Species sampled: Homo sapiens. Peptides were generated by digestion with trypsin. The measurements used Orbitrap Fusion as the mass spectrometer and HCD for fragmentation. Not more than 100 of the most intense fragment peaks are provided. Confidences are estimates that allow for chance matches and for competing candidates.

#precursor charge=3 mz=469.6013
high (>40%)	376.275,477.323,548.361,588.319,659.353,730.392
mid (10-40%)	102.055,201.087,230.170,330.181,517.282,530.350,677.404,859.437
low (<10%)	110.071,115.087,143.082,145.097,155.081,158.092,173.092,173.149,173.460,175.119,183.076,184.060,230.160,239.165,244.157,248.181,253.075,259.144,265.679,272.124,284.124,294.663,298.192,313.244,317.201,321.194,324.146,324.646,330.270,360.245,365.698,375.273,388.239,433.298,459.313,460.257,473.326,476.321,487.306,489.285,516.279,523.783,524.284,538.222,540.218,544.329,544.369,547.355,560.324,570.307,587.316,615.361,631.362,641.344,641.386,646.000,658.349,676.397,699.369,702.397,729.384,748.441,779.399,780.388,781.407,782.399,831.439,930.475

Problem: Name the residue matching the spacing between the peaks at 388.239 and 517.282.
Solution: The difference is 129.043, which corresponds to glutamate (E), residue mass 129.043.

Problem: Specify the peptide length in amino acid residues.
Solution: Its length is 10 residues.

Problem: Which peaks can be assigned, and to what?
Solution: 376.275 [y1 +K[+229.1629]], 477.323 [y2 +T], 239.165 [y2²⁺], 548.361 [y3 +A], 677.404 [y4 +E], 748.441 [y5 +A], 317.201 [b1 +[+229.1629]-S], 388.239 [b2 +A], 517.282 [b3 +E], 588.319 [b4 +A], 659.353 [b5 +A], 730.392 [b6 +A], 859.437 [b7 +E], 930.475 [b8 +A], 459.313 [y2-H2O], 230.160 [y2-H2O²⁺], 530.350 [y3-H2O], 265.679 [y3-H2O²⁺], 570.307 [b4-H2O], 641.344 [b5-H2O], 360.245 [a2], 489.285 [a3], 560.324 [a4], 631.362 [a5], 702.397 [a6], 831.439 [a7], 115.087 [int AA-CO], 143.082 [int AA], 145.097 [int AT-CO], 155.081 [int AT-H2O], 173.092 [int AT], 183.076 [int AE-H2O], 201.087 [int AE], 272.124 [int AEA], 102.055 [imm(E)], 230.170 [whole tag]

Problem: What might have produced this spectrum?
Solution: {"[+229.1629]-SAEAAAEATK[+229.1629]": 0.99}

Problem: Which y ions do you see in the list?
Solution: y1, y2, y3, y4 and y5.